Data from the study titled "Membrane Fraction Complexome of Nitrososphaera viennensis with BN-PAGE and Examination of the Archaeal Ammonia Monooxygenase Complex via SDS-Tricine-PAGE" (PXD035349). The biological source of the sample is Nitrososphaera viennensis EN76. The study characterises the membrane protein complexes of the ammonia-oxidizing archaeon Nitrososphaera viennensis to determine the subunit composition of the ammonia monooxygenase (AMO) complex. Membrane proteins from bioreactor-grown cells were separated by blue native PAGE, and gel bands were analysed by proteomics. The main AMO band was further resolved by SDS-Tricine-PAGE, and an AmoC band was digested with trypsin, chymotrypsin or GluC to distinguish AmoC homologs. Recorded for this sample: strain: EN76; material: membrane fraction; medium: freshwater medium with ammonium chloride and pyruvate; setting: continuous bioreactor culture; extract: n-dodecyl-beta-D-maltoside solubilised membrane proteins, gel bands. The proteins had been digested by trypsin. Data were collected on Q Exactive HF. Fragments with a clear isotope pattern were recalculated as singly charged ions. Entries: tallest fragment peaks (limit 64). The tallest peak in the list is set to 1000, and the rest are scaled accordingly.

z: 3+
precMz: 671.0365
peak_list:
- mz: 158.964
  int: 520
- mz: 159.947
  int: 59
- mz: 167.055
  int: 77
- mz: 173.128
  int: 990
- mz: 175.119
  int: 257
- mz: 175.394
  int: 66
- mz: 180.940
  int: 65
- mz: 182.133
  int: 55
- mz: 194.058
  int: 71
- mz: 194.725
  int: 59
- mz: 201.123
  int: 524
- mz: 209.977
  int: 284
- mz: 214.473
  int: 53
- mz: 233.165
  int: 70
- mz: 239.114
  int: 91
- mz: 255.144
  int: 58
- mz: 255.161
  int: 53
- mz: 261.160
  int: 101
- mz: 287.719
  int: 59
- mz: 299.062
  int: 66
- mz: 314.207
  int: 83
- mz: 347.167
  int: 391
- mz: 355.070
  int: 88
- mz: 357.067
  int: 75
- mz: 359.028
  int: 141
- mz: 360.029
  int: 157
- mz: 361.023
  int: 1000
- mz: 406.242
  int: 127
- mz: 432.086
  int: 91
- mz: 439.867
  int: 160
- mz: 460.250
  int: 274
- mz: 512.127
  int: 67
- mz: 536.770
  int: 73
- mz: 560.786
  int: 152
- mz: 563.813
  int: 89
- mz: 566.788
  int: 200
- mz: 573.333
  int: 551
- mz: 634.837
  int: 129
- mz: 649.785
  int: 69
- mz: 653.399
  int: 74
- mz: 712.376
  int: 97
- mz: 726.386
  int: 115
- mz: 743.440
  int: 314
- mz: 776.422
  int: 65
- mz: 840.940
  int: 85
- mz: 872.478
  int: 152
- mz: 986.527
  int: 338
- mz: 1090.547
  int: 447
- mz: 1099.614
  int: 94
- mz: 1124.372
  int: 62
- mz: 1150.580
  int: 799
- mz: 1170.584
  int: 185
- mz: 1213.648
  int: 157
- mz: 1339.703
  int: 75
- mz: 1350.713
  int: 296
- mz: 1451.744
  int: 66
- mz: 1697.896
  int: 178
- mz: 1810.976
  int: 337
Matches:
1. TVLFVTHNINEAVLLGDR	0.99
Mods: none | Elemental formula: C90H147N25O27 | Error: -1.1 ppm | Share of listed intensity explained: 50% | Backbone bonds with an ion: 14 of 17 | Protein match: ABC uptake transporter, ATP-binding protein (NVIE_024160, A0A060HT69) | Residues: 212-229 | Species: Nitrososphaera viennensis | Observed mass: 2010.088 Da
Ion assignments: a2 at 173.13, y5 at 573.33, b2 at 201.12, y3 at 347.17, y9 at 986.53, y16 at 1810.98, y7 at 743.44, y12 at 1350.71, y4 at 460.25, y1 at 175.12, y15 at 1697.90, y11 at 1213.65, y8 at 872.48, b11^2 at 634.84, y13^2 at 726.39, int(LF) at 261.16, y10 at 1099.61, int(TH) at 239.11, y15-17^2 at 840.94, b3 at 314.21, b12 at 1339.70, int(LF-28) at 233.17, y13 at 1451.74, b14^2 at 776.42